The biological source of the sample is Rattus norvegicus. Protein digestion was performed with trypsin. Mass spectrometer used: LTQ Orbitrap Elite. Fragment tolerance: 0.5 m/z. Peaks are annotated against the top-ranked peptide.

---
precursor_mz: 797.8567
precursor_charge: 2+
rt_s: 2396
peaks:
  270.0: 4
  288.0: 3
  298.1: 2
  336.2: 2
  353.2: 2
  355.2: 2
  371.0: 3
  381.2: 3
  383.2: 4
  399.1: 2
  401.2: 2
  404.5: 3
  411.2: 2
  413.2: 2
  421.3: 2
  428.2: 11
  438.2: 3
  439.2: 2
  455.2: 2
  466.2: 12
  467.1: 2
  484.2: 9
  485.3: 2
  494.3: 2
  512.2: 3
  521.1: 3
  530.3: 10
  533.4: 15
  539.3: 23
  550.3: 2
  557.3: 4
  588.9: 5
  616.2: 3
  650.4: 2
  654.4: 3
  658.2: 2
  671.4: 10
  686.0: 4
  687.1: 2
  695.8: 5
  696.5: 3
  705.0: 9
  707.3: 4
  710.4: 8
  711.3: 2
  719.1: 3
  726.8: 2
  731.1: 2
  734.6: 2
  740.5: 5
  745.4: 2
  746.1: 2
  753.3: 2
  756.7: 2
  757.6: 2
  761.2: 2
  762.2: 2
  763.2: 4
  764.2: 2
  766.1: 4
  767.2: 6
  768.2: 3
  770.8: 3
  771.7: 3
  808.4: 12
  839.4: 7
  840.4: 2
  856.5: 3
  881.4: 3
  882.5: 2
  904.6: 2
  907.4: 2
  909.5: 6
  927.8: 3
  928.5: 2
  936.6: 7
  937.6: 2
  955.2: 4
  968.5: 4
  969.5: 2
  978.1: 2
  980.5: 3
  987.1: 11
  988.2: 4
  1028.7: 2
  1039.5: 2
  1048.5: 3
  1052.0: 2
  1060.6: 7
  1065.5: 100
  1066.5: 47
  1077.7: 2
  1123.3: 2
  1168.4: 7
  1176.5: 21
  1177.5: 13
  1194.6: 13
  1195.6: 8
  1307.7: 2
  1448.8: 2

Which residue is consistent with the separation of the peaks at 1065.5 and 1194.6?
That is a gap of 129.1, so it matches threonine (T) with formylation (residue mass 129.0).

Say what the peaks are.
b(4)-18 at 383.2, b(4) at 401.2, b(5)-18 at 512.2, b(5) at 530.3, y(8)^2 or y(4)-17 at 533.4, y(4) at 550.3, y(11)^2 at 705.0, y(5) at 710.4, y(5) iso1 at 711.3, y(6) at 839.4, y(6) iso1 at 840.4, y(7) at 968.5, y(7) iso1 at 969.5, y(8)-17 at 1048.5, y(8) at 1065.5, y(8) iso1 at 1066.5, y(9)-18 at 1176.5, y(9) at 1194.6, y(9) iso1 at 1195.6

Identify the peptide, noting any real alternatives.
ADTLT(fo)PEEC(cam)QQFK [very likely, 90%]